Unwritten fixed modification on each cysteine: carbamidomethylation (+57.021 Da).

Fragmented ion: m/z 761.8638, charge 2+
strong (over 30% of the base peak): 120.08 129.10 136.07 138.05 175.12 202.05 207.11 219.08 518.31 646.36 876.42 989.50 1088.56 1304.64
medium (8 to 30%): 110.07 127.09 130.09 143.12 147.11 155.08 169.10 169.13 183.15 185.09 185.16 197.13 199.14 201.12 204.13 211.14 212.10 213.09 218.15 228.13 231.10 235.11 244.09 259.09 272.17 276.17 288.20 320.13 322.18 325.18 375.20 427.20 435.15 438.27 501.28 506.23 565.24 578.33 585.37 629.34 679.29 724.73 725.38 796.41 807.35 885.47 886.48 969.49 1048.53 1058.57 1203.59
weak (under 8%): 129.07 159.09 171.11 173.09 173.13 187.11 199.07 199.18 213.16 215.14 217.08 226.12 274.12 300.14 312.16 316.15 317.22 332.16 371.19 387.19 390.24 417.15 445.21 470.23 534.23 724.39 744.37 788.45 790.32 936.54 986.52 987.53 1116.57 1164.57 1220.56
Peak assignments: 175.12: y1 +R | 322.18: y2 +F | 518.31: y4 +PV | 646.36: y5 +Q | 876.42: y7 +DD | 989.50: y8 +L | 1088.56: y9 +V | 1203.59: y10 +D | 1304.64: y11 +T | 219.08: b2 +AM[Oxidation] | 320.13: b3 +T | 501.28: y4-NH3 | 629.34: y5-NH3 | 744.37: y6-NH3 | 155.08: b2-CH4SO | 417.15: b4-H2O | 316.15: internal-TDV | 325.18: internal-QPV | 120.08: F immonium
Possible peptides:
1. AM[Oxidation]TDVLDDQPVFR | very strong, 99%
Chemical formula: C65H103N17O23S | Precursor error: -0.2 ppm | Share of listed intensity explained: 35% | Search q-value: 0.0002 | Order taken from the database: A1-M2, P10-V11

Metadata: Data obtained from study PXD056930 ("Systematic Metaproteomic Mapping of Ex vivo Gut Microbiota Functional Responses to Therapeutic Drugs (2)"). Sample conditions: organism: human gut metagenome; material: feces (ex vivo cultured gut microbiota). Proteins were digested with trypsin. Fragmentation by HCD; spectra measured on Orbitrap Exploris 480.